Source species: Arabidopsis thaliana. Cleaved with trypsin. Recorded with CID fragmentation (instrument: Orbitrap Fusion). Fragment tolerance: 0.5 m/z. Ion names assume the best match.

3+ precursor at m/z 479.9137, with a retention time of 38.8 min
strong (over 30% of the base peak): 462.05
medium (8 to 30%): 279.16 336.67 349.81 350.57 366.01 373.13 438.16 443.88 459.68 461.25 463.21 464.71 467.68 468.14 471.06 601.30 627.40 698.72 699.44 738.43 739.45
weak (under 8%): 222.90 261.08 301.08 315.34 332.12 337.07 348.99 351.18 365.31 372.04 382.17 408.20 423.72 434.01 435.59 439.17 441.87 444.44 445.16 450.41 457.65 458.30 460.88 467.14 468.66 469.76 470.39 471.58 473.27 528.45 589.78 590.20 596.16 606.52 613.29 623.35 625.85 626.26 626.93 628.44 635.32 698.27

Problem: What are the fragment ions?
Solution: 623.35: y5, 738.43: y6 +D, 601.30: b6, 350.57: b7++ +V, 464.71: b9++ +DL, 739.45: y6 iso1

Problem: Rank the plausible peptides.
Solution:
- DAKGNDVDLSIYK [secure]